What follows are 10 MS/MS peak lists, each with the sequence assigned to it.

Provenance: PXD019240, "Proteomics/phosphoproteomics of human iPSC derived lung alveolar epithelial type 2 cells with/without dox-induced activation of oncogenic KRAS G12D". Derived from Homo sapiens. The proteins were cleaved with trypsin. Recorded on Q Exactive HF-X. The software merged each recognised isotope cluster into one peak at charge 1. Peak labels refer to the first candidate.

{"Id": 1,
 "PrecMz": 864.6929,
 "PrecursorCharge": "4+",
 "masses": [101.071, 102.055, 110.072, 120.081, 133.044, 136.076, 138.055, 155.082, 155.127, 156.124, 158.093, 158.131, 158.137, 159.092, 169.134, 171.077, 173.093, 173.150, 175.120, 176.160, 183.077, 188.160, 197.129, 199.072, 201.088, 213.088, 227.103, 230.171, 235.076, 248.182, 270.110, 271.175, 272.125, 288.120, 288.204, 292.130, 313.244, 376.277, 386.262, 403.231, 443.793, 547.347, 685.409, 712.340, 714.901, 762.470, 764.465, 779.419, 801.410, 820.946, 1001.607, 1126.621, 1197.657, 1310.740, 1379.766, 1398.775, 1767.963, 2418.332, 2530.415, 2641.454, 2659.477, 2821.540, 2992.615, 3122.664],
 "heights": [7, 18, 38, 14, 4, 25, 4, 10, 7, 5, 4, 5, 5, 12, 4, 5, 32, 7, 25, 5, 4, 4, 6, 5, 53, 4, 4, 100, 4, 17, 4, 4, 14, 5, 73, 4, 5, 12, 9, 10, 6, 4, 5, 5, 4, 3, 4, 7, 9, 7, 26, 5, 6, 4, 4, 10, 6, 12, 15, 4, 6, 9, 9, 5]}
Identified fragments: 175.120 is y1, 288.204 is y2, 403.231 is y3, 712.340 is y6, 1126.621 is y8, 1197.657 is y9, 1310.740 is y10, 1767.963 is y14, 2530.415 is y18, 2821.540 is y20, 201.088 is b2, 272.125 is b3, 158.093 is y1-NH3, 271.175 is y2-NH3, 1379.766 is y11-H2O, 2641.454 is y19-NH3, 183.077 is b2-H2O, 173.093 is a2, 235.076 is int SM(+15.99), 270.110 is int AES-H2O, 288.120 is int AES, 292.130 is int YQ, 762.470 is int YQIK(+229.16), 779.419 is int K(+229.16)YEE, 101.071 is imm Q, 102.055 is imm E, 110.072 is imm H, 136.076 is imm Y, 230.171 is cleaved tag
Likeliest peptide: AEAESM(+15.99)YQIK(+229.16)YEELQSLAGK(+229.16)HGDDLR
Confidence: probable
Source protein: Keratin, type II cytoskeletal 8 (KRT8, P05787); Observed mass: 3454.742 Da

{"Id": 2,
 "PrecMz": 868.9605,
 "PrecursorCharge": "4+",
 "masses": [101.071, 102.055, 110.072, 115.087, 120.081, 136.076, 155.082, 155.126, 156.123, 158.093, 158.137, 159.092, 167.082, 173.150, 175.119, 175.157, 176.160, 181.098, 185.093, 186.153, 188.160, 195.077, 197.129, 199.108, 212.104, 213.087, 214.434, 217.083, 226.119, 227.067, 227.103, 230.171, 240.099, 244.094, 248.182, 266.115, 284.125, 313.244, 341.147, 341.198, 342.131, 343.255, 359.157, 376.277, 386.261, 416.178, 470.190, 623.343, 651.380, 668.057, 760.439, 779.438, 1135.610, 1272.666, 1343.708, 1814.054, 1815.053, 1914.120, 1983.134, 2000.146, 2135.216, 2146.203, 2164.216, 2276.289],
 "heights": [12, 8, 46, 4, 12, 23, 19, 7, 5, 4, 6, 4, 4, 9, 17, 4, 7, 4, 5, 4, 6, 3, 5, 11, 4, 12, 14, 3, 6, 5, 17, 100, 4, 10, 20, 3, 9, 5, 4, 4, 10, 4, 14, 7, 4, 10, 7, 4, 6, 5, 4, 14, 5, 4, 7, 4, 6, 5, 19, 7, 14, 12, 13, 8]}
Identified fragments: 359.157 is y3, 416.178 is y4, 343.255 is b1, 651.380 is b4, 779.438 is b5, 1135.610 is b8, 1272.666 is b9, 1343.708 is b10, 1814.054 is b12, 2000.146 is b14, 2276.289 is b16, 244.094 is y2-H2O, 341.147 is y3-H2O, 342.131 is y3-NH3, 1983.134 is b14-NH3, 2146.203 is b15-NH3, 266.115 is int GPE-H2O, 284.125 is int GPE, 470.190 is int PDEQ, 101.071 is imm Q, 102.055 is imm E, 110.072 is imm H, 136.076 is imm Y, 230.171 is cleaved tag, 1815.053 is b12 isotope
Likeliest peptide: (+229.16)-LNGHQLENHALK(+229.16)VSYIPDEQIAQGPEN
Confidence: probable
Source protein: Insulin-like growth factor 2 mRNA-binding protein 1 (IGF2BP1, Q9NZI8); Observed mass: 3471.813 Da

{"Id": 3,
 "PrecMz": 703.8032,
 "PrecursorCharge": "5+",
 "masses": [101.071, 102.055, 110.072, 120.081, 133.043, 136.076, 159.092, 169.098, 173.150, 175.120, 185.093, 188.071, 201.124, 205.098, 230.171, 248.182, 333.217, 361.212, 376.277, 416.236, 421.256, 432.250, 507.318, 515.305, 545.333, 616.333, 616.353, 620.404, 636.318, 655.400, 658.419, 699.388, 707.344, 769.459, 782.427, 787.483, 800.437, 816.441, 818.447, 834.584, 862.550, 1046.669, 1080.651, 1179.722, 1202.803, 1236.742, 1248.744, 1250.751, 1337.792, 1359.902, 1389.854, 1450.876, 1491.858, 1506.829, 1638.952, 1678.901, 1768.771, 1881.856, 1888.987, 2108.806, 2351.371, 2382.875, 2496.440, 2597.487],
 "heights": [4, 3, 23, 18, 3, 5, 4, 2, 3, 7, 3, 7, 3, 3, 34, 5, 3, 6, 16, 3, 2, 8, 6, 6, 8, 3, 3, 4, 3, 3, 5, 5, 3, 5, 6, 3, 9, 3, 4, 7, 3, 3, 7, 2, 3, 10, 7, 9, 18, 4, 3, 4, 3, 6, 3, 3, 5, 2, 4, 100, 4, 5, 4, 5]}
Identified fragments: 376.277 is y1, 834.584 is y3, 1080.651 is y5, 1179.722 is y6, 1236.742 is y7, 1337.792 is y8, 1450.876 is y9, 1638.952 is y11, 2496.440 is y18, 2597.487 is y19, 416.236 is b2, 515.305 is b3, 616.353 is b4, 818.447 is b6, 2351.371 is y16-NH3, 699.388 is b5-H2O, 800.437 is b6-H2O, 230.171 is cleaved tag
Likeliest peptide: (+229.16)-DAVTTTVTGAK(+229.16)DSVASTITGVMDK(+229.16)TK(+229.16) isolated at M+1
Confidence: confident
Source protein: Perilipin-2 (PLIN2, Q99541); Observed mass: 3513.980 Da (M+1 peak)

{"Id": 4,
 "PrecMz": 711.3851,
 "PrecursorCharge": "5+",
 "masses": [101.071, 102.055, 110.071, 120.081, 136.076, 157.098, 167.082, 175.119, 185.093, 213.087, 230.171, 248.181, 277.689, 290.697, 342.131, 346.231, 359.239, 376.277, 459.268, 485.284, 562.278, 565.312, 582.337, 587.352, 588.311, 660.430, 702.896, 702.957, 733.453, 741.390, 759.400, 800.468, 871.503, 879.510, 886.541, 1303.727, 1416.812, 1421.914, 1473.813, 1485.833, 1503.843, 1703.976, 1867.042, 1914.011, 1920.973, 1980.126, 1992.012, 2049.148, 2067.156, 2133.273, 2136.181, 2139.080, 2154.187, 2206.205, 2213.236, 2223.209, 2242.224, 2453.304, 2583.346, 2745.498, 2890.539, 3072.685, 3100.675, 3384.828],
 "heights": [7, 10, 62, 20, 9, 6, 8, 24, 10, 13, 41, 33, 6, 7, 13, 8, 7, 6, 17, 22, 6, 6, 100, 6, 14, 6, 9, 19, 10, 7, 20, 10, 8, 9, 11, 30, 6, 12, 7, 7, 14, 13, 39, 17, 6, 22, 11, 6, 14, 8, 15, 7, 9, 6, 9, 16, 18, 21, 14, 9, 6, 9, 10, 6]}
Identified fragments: 175.119 is y1, 459.268 is y4, 588.311 is y5, 800.468 is y7, 871.503 is y8, 886.541 is b4, 1703.976 is b10, 1867.042 is b11, 1980.126 is b12, 2067.156 is b13, 2154.187 is b14, 2453.304 is b17, 2049.148 is b13-H2O, 2136.181 is b14-H2O, 2223.209 is b15-H2O, 342.131 is int PDE, 101.071 is imm Q, 102.055 is imm E, 136.076 is imm Y, 230.171 is cleaved tag
Likeliest peptide: (+229.16)-K(+229.16)SPDGGK(+229.16)SC(+57.02)VYISSSPDEVALVEGVQR isolated at M+1
Confidence: probable
Source protein: Phospholipid-transporting ATPase IH (ATP11A, P98196); Observed mass: 3551.889 Da (M+1 peak)

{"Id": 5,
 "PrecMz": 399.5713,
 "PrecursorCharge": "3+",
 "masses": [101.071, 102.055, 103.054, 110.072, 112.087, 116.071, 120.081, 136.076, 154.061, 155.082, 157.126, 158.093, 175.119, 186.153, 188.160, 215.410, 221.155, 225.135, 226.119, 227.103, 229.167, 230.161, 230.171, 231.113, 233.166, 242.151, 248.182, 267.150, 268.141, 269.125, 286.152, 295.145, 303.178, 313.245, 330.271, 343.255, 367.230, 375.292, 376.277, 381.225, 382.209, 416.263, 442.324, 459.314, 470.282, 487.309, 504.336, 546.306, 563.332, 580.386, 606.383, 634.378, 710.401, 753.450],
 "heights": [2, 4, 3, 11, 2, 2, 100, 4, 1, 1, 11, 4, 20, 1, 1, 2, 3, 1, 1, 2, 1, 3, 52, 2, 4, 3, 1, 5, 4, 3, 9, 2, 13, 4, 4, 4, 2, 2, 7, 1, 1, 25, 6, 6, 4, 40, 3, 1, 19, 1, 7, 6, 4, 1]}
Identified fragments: 175.119 is y1, 303.178 is y2, 416.263 is y3, 563.332 is y4, 710.401 is y5, 487.309 is b2, 634.378 is b3, 158.093 is y1-NH3, 286.152 is y2-NH3, 546.306 is y4-NH3, 470.282 is b2-NH3, 330.271 is a1, 459.314 is a2, 606.383 is a3, 242.151 is int LQ, 267.150 is int FF-CO, 295.145 is int FF, 101.071 is imm Q, 102.055 is imm E, 112.087 is imm R-NH3, 120.081 is imm F, 230.171 is cleaved tag
Likeliest peptide: K(+229.16)EFFLQR
Confidence: probable
Source protein: Phosphoribosylformylglycinamidine synthase (PFAS, O15067); Observed mass: 1195.692 Da

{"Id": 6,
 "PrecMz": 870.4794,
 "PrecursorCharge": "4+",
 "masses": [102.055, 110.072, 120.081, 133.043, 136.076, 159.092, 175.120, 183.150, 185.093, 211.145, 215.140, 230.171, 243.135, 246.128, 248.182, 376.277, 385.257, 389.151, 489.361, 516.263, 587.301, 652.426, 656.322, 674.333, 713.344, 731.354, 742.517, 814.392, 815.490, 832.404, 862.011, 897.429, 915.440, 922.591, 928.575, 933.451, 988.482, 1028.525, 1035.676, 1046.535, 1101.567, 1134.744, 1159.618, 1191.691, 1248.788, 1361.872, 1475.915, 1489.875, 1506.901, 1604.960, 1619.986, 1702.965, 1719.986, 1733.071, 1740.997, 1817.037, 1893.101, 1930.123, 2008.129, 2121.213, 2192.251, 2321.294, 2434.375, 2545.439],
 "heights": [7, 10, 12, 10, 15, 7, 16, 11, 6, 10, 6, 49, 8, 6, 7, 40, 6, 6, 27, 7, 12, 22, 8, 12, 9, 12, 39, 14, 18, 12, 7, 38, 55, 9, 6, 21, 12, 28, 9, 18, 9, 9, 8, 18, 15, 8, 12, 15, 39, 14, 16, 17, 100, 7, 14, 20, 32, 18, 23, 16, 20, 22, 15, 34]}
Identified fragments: 376.277 is y1, 489.361 is y2, 652.426 is y3, 815.490 is y4, 928.575 is y5, 922.591 is b4, 1035.676 is b5, 1134.744 is b6, 1248.788 is b7, 1361.872 is b8, 1475.915 is b9, 1604.960 is b10, 1719.986 is b11, 1817.037 is b12, 1930.123 is b13, 1702.965 is b11-NH3, 102.055 is imm E, 110.072 is imm H, 133.043 is imm C(cam), 136.076 is imm Y, 230.171 is cleaved tag
Likeliest peptide: (+229.16)-K(+229.16)TPHLVNLNEDPLMSEC(+57.02)LLYYIK(+229.16) isolated at M+1
Confidence: confident
Observed mass: 3477.888 Da (M+1 peak)

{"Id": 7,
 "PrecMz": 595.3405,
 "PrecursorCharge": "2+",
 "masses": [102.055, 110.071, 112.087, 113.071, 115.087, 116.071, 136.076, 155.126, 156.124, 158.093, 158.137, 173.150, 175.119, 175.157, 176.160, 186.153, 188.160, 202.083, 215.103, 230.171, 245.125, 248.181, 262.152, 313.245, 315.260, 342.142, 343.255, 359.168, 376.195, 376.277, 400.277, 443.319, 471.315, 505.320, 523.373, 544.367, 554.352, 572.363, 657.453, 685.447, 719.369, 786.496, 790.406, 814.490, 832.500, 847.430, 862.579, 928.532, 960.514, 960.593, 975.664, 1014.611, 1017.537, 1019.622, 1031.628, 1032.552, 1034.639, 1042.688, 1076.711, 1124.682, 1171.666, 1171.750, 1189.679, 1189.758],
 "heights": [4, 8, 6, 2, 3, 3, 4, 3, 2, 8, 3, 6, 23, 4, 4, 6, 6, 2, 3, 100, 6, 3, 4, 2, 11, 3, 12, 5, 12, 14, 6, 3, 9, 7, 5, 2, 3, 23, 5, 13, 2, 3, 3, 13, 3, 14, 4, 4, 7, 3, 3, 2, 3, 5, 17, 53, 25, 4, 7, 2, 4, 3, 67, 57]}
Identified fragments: 175.119 is y1, 262.152 is y2, 376.195 is y3, 719.369 is y6, 790.406 is y7, 847.430 is y8, 343.255 is b1, 400.277 is b2, 471.315 is b3, 572.363 is b4, 685.447 is b5, 814.490 is b6, 928.532 is b7, 158.093 is y1-NH3, 245.125 is y2-NH3, 359.168 is y3-NH3, 554.352 is b4-H2O, 315.260 is a1, 443.319 is a3, 544.367 is a4, 657.453 is a5, 786.496 is a6, 1189.679 is parent, 102.055 is imm E, 112.087 is imm R-NH3, 230.171 is cleaved tag
Likeliest peptide: (+229.16)-LGATIENSR
Confidence: confident
Source protein: Keratin, type I cytoskeletal 19 (KRT19, P08727); Observed mass: 1188.666 Da

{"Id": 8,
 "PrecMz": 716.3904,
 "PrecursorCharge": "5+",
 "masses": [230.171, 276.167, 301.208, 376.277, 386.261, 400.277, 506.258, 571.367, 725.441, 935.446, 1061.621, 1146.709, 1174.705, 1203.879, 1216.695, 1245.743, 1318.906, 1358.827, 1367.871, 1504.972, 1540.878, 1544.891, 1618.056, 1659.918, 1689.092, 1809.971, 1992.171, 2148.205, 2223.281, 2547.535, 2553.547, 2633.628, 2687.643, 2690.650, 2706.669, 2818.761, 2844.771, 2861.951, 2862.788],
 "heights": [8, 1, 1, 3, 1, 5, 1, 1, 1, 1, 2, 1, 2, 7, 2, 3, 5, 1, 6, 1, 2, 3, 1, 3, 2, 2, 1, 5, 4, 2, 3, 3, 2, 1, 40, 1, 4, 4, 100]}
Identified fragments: 276.167 is y2, 506.258 is y4, 935.446 is y8, 1809.971 is y14, 301.208 is b1, 400.277 is b2, 725.441 is b5, 1540.878 is b11, 2223.281 is b15, 230.171 is cleaved tag
Likeliest peptide: (+229.16)-AVPLN(+0.98)ASK(+229.16)QDGPMPK(+229.16)PHSVSLNDTETR
Confidence: probable
Source protein: Vesicle-associated membrane protein-associated protein A (VAPA, Q9P0L0); Observed mass: 3576.916 Da

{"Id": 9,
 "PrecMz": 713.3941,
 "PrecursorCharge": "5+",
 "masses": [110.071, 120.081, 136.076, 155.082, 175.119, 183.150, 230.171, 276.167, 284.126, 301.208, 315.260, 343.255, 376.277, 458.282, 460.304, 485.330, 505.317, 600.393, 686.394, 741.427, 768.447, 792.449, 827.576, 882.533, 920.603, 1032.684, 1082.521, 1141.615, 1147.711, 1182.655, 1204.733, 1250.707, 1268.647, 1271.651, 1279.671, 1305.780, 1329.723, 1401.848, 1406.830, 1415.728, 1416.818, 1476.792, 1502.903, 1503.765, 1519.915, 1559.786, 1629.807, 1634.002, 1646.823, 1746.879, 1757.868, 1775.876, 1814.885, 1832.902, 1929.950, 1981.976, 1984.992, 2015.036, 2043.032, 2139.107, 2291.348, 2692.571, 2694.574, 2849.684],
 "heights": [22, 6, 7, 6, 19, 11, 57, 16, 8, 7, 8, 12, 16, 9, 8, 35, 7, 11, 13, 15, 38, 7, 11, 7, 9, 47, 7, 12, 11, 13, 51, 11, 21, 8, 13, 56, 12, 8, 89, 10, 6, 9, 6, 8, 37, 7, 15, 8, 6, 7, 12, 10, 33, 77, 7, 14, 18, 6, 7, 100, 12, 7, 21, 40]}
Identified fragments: 376.277 is y1, 505.317 is y2, 460.304 is y4++, 1032.684 is y5, 1147.711 is y6, 1204.733 is y7, 1305.780 is y8, 1406.830 is y9, 1519.915 is y10, 301.208 is b1, 485.330 is b3, 768.447 is b6, 1141.615 is b9, 1415.728 is b11, 1559.786 is b13, 1646.823 is b14, 1814.885 is b16-NH3, 155.082 is int GP, 284.126 is int PAD, 110.071 is imm H, 230.171 is cleaved tag
Likeliest peptide: (+229.16)-ALAPADLMEHHSGSQGPLLTTGDLGK(+229.16)EK(+229.16) isolated at M+2
Confidence: confident
Source protein: Mediator of RNA polymerase II transcription subunit 1 (MED1, Q15648); Observed mass: 3561.934 Da (M+2 peak)

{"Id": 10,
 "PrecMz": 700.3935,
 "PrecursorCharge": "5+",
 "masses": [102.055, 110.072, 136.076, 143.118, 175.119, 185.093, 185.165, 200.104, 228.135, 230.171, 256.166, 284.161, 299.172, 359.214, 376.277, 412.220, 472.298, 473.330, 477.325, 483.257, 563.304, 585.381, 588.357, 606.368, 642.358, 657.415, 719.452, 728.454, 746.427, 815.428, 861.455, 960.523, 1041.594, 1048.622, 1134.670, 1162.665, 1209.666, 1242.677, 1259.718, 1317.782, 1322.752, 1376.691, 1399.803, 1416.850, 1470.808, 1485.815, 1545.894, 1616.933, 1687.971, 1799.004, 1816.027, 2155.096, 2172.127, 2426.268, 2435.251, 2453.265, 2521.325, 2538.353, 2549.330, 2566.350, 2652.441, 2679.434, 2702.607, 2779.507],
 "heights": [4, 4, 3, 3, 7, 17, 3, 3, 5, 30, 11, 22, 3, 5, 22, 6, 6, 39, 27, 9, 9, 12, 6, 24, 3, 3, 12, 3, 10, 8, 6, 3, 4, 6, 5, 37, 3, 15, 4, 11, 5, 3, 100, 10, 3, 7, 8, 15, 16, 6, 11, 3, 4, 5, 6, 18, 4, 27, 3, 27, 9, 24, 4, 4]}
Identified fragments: 376.277 is y1, 477.325 is y2, 606.368 is y3, 719.452 is y4, 563.304 is b3, 1048.622 is b5, 1162.665 is b6, 1259.718 is b7, 1470.808 is b9, 2172.127 is b15, 2453.265 is b18, 2566.350 is b19, 2679.434 is b20, 588.357 is y3-H2O, 2155.096 is b15-NH3, 2435.251 is b18-H2O, 2549.330 is b19-NH3, 1134.670 is a6, 2538.353 is a19, 102.055 is imm E, 230.171 is cleaved tag
Likeliest peptide: (+229.16)-FADQK(+229.16)NPPNQSSNERPPSLLVIETK(+229.16) isolated at M+1
Confidence: confident
Source protein: U2 snRNP-associated SURP motif-containing protein (U2SURP, O15042); Observed mass: 3496.931 Da (M+1 peak)